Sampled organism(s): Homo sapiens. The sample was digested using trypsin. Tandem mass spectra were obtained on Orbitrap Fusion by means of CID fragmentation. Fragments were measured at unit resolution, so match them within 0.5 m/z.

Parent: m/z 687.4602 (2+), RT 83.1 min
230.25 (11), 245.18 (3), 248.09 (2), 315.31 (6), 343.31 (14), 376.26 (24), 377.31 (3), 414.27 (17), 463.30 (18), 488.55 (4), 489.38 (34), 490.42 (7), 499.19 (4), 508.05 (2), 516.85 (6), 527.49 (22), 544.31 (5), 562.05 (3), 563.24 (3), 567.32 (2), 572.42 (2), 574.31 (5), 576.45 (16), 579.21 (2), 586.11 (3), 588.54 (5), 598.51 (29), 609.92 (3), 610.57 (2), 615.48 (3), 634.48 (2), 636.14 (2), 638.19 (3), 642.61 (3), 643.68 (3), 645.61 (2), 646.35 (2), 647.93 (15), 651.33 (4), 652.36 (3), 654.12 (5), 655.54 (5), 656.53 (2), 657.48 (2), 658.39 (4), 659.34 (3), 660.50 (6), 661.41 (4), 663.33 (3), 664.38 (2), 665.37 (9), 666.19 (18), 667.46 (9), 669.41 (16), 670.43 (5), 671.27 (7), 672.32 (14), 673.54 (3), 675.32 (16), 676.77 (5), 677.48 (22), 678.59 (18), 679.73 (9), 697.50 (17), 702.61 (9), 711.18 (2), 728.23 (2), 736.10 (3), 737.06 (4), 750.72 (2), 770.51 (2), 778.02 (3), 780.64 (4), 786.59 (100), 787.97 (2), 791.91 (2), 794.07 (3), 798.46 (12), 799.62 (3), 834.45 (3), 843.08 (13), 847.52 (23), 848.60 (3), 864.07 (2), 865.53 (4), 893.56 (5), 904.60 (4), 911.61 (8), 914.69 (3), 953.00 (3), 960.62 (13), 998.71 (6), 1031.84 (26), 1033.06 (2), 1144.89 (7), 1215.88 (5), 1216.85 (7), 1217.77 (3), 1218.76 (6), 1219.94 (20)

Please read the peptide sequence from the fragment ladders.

The 2+ precursor at m/z 687.4602 corresponds to a neutral mass of 1372.906 Da.

The y ladder begins at 19.018 (water plus a proton) and is read from the C-terminus:
y1 376.26: +357.24 = K(+229.16)
y2 463.30: +87.04 = S
y3 576.45: +113.15 = L/I
y4 677.48: +101.03 = T
y(n) 847.52: +170.04 = a gap that may be A + V, or G + L/I (this step gives no order)
y(n) 960.62: +113.10 = L/I
y(n) 1031.84: +71.22 = A
Between the last y ion and the whole peptide (MH+): 342.07 = L/I with the terminal +229.16

In the b series, reading runs from the N-terminus and begins at a proton (1.007):
b1 343.31: +342.30 = L/I with the terminal +229.16
b2 414.27: +70.96 = A
b3 527.49: +113.22 = L/I
b(n) 697.50: +170.01 = a gap that may be A + V, or G + L/I (this step gives no order)
b(n) 798.46: +100.96 = T
b(n) 911.61: +113.15 = L/I
b(n) 998.71: +87.10 = S
Step from the final b ion to the whole peptide (MH+ - H2O): 357.19 = K(+229.16)

The steps fix (tmt)-LAL<170.01>TLSK(tmt), where a mass stands for residues that they leave open. I and L are not distinguished.

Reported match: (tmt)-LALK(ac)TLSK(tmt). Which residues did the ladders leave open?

K(ac) accounts for the 170.01 gap (calc. 170.106).
Peptide mass: 1372.906 Da (calculated).

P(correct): 99%
Matched peaks: a(1) (315.31); b(1) (343.31); y(1) (376.26); y(1) isotope (377.31); b(2) (414.27); y(2) (463.30); b(3) (527.49); y(3) (576.45); y(4) (677.48); b(4) (697.50); a(5) (770.51); b(5) (798.46); b(5) isotope (799.62); y(5) (847.52); y(5) isotope (848.60); b(6)-H2O (893.56); b(6) (911.61); y(6) (960.62); b(7) (998.71); y(7) (1031.84)